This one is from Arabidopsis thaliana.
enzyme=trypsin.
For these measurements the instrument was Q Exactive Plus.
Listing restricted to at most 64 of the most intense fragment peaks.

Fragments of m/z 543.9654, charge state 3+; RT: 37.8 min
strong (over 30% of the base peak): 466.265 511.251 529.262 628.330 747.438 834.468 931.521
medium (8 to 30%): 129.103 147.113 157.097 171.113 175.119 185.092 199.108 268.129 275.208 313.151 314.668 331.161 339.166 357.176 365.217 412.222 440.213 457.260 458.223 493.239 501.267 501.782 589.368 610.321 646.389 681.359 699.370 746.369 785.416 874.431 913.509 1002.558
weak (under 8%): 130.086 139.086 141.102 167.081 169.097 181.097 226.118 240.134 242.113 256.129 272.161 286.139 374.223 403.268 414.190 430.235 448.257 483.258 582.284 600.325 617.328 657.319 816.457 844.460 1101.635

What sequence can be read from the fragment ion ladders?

In neutral form, the 3+ precursor at m/z 543.9654 has a mass of 1628.874 Da.

y ions, from the C-terminus, starting at water plus a proton (19.018):
y1 147.113: +128.095 = K
y2 275.208: +128.095 = K
y3 403.268: +128.060 = Q
y5 589.368: +186.100 = possibly S + V
y6 646.389: +57.021 = G
y7 747.438: +101.049 = T
y8 834.468: +87.030 = S
y9 931.521: +97.053 = P
y10 1002.558: +71.037 = A
y11 1101.635: +99.077 = V
From the final y ion to the whole peptide (MH+): 528.25 = a stretch of undetermined residues

b series (read from the N-terminus; start 1.007, a proton):
b2 199.108: +198.101 = possibly P + T
b3 286.139: +87.031 = S
b4 357.176: +71.037 = A
b5 458.223: +101.047 = T
b6 529.262: +71.039 = A
b7 628.330: +99.068 = V
b8 699.370: +71.040 = A

So far the sequence reads [gap 198.101]SATAVAPSTG[gap 186.100]QKK, with masses in place of the unread parts.

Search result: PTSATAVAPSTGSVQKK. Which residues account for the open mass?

198.101 Da is PT, whose residues add up to 198.100.
186.100 Da is SV, whose residues add up to 186.100.
Its calculated mass is 1628.873 Da, and the precursor gives 1628.874.

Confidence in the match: confident, 99%
Peaks accounted for: 129.10 y1-H2O; 130.09 y1-NH3; 141.10 internal-AP-CO; 147.11 y1; 157.10 internal-PS-CO; 167.08 internal-PS-H2O; 169.10 internal-AP; 171.11 a2; 181.10 b2-H2O; 185.09 internal-PS; 199.11 b2; 256.13 internal-APS; 268.13 b3-H2O; 272.16 internal-TAV; 275.21 y2; 286.14 b3; 331.16 internal-SATA; 339.17 b4-H2O; 357.18 b4; 365.22 y7-H2O^2; 374.22 y7^2; 403.27 y3; 440.21 b5-H2O; 457.26 y9-H2O^2; 458.22 b5; 466.27 y9^2; 501.27 a6; 501.78 y10^2; 511.25 b6-H2O; 529.26 b6; 589.37 y5; 610.32 b7-H2O; 628.33 b7; 646.39 y6; 681.36 b8-H2O; 699.37 b8; 747.44 y7; 816.46 y8-H2O; 834.47 y8; 913.51 y9-H2O; 931.52 y9; 1002.56 y10; 1101.64 y11